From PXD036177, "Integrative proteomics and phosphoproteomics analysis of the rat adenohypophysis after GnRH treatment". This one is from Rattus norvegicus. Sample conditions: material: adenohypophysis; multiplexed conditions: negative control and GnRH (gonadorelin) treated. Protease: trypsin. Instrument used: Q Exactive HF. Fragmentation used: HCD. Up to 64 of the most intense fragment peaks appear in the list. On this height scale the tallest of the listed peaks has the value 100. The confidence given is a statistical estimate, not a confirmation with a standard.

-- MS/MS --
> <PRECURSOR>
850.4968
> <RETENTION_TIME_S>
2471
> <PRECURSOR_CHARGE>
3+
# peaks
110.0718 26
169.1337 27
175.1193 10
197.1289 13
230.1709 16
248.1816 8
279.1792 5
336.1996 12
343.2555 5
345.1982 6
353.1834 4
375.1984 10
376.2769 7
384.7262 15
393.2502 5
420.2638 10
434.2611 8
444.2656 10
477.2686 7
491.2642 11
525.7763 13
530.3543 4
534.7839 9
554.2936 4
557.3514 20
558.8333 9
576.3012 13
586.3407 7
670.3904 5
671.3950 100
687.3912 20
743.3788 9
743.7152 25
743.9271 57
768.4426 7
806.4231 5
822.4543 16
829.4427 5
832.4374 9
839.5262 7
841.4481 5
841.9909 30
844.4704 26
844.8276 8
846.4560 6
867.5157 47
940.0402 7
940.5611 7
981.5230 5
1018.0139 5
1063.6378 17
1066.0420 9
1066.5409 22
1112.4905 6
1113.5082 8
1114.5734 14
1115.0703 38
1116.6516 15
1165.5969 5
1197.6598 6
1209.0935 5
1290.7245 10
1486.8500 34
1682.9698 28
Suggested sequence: (+229.16)-DVLNPVPVPVSSPTTTK(+229.16)PSR - high, 99%
Matched intensity: 52%; Backbone bonds with an ion: 10 of 19; Species: Rattus norvegicus; Order not shown by the fragments: P7-V8, P9-V10, P13-S19
Peak assignments:
  175.1193 y1+
  1116.6516 y8+
  558.8333 y8++
  1290.7245 y10+
  1486.8500 y12+
  743.9271 y12++
  1682.9698 y14+
  841.9909 y14++
  940.0402 y16++
  345.1982 b1+
  444.2656 b2+
  557.3514 b3+
  671.3950 b4+
  768.4426 b5+
  867.5157 b6+
  1063.6378 b8+
  839.5262 a6+
  844.8276 prec-NH3+++
  169.1337 internal PV-CO
  197.1289 internal PV
  393.2502 internal PVPV
  230.1709 cleaved tag